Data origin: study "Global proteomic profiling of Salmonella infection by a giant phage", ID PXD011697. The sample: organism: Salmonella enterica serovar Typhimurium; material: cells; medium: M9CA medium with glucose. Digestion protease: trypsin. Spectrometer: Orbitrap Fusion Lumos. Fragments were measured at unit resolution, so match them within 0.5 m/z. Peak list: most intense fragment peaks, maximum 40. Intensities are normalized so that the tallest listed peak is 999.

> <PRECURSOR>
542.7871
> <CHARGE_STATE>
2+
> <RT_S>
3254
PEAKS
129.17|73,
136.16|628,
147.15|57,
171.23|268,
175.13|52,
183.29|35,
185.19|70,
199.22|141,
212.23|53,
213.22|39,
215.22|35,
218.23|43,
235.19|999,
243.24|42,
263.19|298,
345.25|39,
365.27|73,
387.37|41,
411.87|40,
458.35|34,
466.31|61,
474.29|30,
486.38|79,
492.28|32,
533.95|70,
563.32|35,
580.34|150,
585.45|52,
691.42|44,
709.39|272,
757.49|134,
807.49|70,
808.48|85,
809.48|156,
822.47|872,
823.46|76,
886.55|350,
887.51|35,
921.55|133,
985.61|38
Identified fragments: y1-H2O at 129.17; y1 at 147.15; y2 at 218.23; a2 at 235.19; b2 at 263.19; y3 at 365.27; y7++ at 411.87; y4 at 466.31; prec-H2O++ at 533.95; y5-NH3 at 563.32; y5 at 580.34; y6-H2O at 691.42; y6 at 709.39; y7 at 822.47; y7 M+1 at 823.46; y8 at 921.55
Top candidate: YVIENTFAK
Probability correct: 0.99
PTMs: none; Calculated monoisotopic mass: 1083.5601 Da; Mass error: -0.4 ppm; Bond coverage: 8 of 8; Precursor neutral mass: 1083.560 Da